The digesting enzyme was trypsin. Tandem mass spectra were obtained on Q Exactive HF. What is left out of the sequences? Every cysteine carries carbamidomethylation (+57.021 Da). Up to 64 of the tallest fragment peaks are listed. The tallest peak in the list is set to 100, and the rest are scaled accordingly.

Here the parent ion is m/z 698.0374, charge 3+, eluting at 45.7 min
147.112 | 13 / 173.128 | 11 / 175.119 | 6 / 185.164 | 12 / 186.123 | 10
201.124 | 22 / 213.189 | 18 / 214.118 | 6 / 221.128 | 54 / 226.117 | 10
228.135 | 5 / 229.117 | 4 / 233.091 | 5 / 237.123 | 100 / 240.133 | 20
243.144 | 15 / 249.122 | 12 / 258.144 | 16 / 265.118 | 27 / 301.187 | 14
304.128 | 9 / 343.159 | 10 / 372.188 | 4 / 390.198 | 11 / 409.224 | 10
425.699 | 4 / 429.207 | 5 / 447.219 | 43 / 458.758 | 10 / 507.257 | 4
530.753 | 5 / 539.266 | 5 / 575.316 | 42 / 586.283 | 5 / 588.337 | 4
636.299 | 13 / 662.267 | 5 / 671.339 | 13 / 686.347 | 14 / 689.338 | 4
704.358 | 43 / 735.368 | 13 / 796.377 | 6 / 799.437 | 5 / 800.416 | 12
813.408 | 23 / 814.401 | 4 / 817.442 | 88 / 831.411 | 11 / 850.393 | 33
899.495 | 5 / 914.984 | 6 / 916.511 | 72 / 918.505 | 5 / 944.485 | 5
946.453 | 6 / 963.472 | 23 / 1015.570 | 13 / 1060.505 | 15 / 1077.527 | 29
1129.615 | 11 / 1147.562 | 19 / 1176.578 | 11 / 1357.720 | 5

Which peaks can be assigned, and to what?
147.112 → y1
186.123 → int KG
201.124 → int EV-CO
214.118 → int NV
228.135 → int LN
229.117 → int EV
237.123 → a2
243.144 → int NK
258.144 → y2-H2O
265.118 → b2
343.159 → int DLN
372.188 → y3-H2O
390.198 → y3
409.224 → y7²⁺
425.699 → b7²⁺
429.207 → y4-H2O
447.219 → y4
458.758 → y8²⁺
507.257 → b4
530.753 → b9-NH3²⁺
539.266 → b9²⁺
575.316 → y5
636.299 → b5
686.347 → y6-H2O
704.358 → y6
735.368 → b6
799.437 → y7-H2O
800.416 → y7-NH3
817.442 → y7
850.393 → b7
899.495 → y8-NH3
916.511 → y8
946.453 → b8-NH3
963.472 → b8
1015.570 → y9
1060.505 → b9-NH3
1077.527 → b9
1129.615 → y10
1176.578 → b10
1357.720 → y12

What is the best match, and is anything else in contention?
{"TYNKEVDLNVVIEKGNEK": 0.99}